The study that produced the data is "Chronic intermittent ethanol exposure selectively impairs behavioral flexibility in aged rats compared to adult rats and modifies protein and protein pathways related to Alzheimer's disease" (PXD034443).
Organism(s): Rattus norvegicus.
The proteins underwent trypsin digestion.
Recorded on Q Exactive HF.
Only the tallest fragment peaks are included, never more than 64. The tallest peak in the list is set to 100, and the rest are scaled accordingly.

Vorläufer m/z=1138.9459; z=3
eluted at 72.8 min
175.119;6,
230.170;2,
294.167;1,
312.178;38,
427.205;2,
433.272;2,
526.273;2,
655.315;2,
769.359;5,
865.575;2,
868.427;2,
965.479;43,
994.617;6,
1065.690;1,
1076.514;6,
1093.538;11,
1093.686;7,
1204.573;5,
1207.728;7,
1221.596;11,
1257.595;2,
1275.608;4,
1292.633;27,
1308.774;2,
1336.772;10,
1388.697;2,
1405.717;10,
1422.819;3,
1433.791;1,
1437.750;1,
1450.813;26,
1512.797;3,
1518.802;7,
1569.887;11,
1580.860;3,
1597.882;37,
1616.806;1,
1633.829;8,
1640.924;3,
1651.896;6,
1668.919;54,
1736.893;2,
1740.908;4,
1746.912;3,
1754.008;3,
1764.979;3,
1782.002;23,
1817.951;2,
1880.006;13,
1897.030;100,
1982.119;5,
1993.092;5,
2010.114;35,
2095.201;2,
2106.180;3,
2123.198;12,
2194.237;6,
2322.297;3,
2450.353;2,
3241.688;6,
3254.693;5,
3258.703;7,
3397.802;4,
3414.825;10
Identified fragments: 175.119 y1 +R | 312.178 y2 +H | 427.205 y3 +D | 526.273 y4 +V | 655.315 y5 +E | 769.359 y6 +N | 868.427 y7 +V | 965.479 y8 +P | 1093.538 y9 +Q | 1221.596 y10 +Q | 1292.633 y11 +A | 1405.717 y12 +I | 1518.802 y13 +L | 1633.829 y14 +D | 1746.912 y15 +I | 1817.951 y16 +A | 433.272 b1 +[+304.2071]-Q | 865.575 b2 +K[+304.2071] | 994.617 b3 +E | 1093.686 b4 +V | 1207.728 b5 +N | 1336.772 b6 +E | 1450.813 b7 +N | 1597.882 b8 +F | 1668.919 b9 +A | 1782.002 b10 +I | 1897.030 b11 +D | 2010.114 b12 +L | 2123.198 b13 +I | 2194.237 b14 +A | 2322.297 b15 +Q | 2450.353 b16 +Q | 294.167 y2-H2O | 1076.514 y9-NH3 | 1204.573 y10-NH3 | 1388.697 y12-NH3 | 1616.806 y14-NH3 | 1433.791 b7-NH3 | 1580.860 b8-NH3 | 1651.896 b9-NH3 | 1764.979 b10-NH3 | 1880.006 b11-NH3 | 1993.092 b12-NH3 | 2106.180 b13-NH3 | 1065.690 a4 | 1308.774 a6 | 1422.819 a7 | 1569.887 a8 | 1640.924 a9 | 1754.008 a10 | 1982.119 a12 | 2095.201 a13 | 3414.825 parent
Peptide candidates:
1) [+304.2071]-QK[+304.2071]EVNENFAIDLIAQQPVNEVDHR, secure, 99%
Calculated monoisotopic mass: 3413.8189 Da
Mass error: -0.9 ppm
Organism: Rattus norvegicus
Observed mass: 3413.816 Da
Order taken from the database: none